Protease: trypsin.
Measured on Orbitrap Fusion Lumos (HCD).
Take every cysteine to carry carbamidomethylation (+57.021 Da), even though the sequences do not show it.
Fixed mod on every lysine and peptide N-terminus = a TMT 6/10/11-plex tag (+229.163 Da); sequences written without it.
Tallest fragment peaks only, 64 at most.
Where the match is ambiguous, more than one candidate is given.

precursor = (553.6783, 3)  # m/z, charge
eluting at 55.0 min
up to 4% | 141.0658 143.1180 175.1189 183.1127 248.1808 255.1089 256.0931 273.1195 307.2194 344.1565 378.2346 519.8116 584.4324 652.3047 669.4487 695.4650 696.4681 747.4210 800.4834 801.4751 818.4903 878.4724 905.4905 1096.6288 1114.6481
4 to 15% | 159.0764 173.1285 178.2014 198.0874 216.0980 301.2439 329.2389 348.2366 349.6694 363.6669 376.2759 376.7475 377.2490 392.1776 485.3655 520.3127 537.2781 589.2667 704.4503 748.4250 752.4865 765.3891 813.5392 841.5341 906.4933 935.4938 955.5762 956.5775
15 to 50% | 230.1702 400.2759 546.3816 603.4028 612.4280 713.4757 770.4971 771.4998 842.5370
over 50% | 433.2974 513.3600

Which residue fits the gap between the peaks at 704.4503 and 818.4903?
A gap of 114.0400 fits asparagine (N), residue mass 114.0429.

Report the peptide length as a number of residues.
Its length is 13 residues.

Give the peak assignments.
y1	376.2759
y2	433.2974
y3	546.3816
y4	603.4028
y5	704.4503
y6	818.4903
b1	329.2389
b2	400.2759
b3	513.3600
b4	612.4280
b5	713.4757
b6	770.4971
b7	841.5341
b8	955.5762
y6-18	800.4834
b5-18	695.4650
b6-18	752.4865
b10-17	1096.6288
a1	301.2439
a3	485.3655
a4	584.4324
a7	813.5392
internal TG-18	141.0658
internal TG	159.0764
internal NT-18	198.0874
internal NT	216.0980
internal NTG-18	255.1089
internal NTG	273.1195
internal TGAN	344.1565
cleaved tag	230.1702

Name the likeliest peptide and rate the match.
VAIVTGANTGIGK, 99%

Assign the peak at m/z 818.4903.
The ion observed at m/z 818.4903 is y6. It represents the last 6 residues (NTGIGK), charge 1+.

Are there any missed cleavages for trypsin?
There are none.

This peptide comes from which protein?
Retinol dehydrogenase 11 (Rdh11, Q9QYF1), residues 40 to 52.